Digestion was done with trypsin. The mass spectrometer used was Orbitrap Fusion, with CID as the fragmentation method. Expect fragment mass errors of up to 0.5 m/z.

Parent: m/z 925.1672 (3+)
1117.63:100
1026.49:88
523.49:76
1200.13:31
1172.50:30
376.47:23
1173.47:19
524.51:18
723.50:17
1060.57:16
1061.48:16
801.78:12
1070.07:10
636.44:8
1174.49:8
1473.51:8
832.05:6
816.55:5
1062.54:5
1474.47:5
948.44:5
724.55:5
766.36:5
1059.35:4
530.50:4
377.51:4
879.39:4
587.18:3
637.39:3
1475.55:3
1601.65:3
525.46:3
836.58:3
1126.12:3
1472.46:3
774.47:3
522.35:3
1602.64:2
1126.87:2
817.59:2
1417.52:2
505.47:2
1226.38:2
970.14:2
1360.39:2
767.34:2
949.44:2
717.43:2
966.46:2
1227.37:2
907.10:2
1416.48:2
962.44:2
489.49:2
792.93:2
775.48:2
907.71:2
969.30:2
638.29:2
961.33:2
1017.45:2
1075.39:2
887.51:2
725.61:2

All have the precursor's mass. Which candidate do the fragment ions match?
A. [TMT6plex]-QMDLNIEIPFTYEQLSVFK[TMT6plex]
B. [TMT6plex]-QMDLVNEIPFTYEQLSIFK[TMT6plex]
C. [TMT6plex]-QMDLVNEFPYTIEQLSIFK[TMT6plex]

B, peptide [TMT6plex]-QMDLVNEIPFTYEQLSIFK[TMT6plex]. Tally of matched b and y ions: 4 for A, 13 for B and 9 for C.

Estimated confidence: 0.99
Fragment assignments: 376.47 [y1+], 377.51 [y1+ iso1], 505.47 [y2-H2O+], 523.49 [y2+], 524.51 [y2+ iso1], 636.44 [y3+], 637.39 [y3+ iso1], 717.43 [b4+], 723.50 [y4+], 724.55 [y4+ iso1], 801.78 [y11++], 816.55 [b5+], 817.59 [b5+ iso1], 832.05 [b12-H2O++], 836.58 [y5+], 1026.49 [b15++], 1060.57 [b16-H2O++], 1126.12 [b17++], 1172.50 [b8+], 1173.47 [b8+ iso1]